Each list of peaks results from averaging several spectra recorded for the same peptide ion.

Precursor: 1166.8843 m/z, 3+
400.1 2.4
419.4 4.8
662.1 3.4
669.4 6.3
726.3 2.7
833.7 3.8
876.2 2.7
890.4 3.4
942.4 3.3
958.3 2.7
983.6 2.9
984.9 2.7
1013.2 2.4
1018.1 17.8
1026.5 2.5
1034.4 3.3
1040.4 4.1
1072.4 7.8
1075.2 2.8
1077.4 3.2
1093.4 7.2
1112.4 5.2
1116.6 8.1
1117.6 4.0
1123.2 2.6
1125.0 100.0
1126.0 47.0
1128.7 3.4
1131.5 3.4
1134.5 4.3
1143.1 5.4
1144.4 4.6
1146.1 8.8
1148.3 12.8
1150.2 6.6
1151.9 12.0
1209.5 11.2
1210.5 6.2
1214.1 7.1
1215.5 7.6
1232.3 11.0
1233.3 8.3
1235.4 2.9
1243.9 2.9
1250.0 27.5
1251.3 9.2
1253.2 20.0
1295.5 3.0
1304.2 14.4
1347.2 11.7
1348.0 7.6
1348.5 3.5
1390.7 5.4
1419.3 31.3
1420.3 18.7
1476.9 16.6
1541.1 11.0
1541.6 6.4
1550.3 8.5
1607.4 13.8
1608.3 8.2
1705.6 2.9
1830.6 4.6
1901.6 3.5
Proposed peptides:
1. VWNFDGSSTGQAPGNNSDTLLKPVAMYNDPFR, probability 0.99
Theoretical neutral mass: 3497.6310 Da
Explained intensity: 52%
Backbone bonds with an ion: 14 of 31
Source protein: Glutamine synthetase (gln1, Q09179)
Protein positions: 60-91
Labelled peaks:
400.1 2.4 [b3]
419.4 4.8 [n/a]
662.1 3.4 [b5]
669.4 6.3 [y11++]
726.3 2.7 [n/a]
833.7 3.8 [n/a]
876.2 2.7 [b8-NH3]
890.4 3.4 [y15++]
942.4 3.3 [y7]
958.3 2.7 [n/a]
983.6 2.9 [n/a]
984.9 2.7 [y28+++]
1013.2 2.4 [y8]
1018.1 17.8 [n/a]
1026.5 2.5 [n/a]
1034.4 3.3 [b10-NH3]
1040.4 4.1 [n/a]
1072.4 7.8 [b21-H2O++]
1075.2 2.8 [n/a]
1077.4 3.2 [n/a]
1093.4 7.2 [n/a]
1112.4 5.2 [y9]
1116.6 8.1 [n/a]
1117.6 4.0 [n/a]
1123.2 2.6 [n/a]
1125.0 100.0 [y20++]
1126.0 47.0 [n/a]
1128.7 3.4 [n/a]
1131.5 3.4 [n/a]
1134.5 4.3 [n/a]
1143.1 5.4 [n/a]
1144.4 4.6 [n/a]
1146.1 8.8 [n/a]
1148.3 12.8 [n/a]
1150.2 6.6 [n/a]
1151.9 12.0 [y21-H2O++ or y21-NH3++]
1209.5 11.2 [y10]
1210.5 6.2 [y10 isotope]
1214.1 7.1 [n/a]
1215.5 7.6 [y22-H2O++]
1232.3 11.0 [b12-H2O]
1233.3 8.3 [b12-H2O isotope]
1235.4 2.9 [n/a]
1243.9 2.9 [n/a]
1250.0 27.5 [n/a]
1251.3 9.2 [n/a]
1253.2 20.0 [y23++]
1295.5 3.0 [n/a]
1304.2 14.4 [n/a]
1347.2 11.7 [y25++]
1348.0 7.6 [n/a]
1348.5 3.5 [n/a]
1390.7 5.4 [y26++]
1419.3 31.3 [y27++]
1420.3 18.7 [n/a]
1476.9 16.6 [y28++]
1541.1 11.0 [b29++ or y29-H2O++]
1541.6 6.4 [n/a]
1550.3 8.5 [y29++]
1607.4 13.8 [y30++]
1608.3 8.2 [n/a]
1705.6 2.9 [n/a]
1830.6 4.6 [n/a]
1901.6 3.5 [n/a]

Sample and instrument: The sample is from Schizosaccharomyces pombe. Peptide fragmentation: CID. Low-resolution MS/MS; allow 0.5 m/z on fragment masses.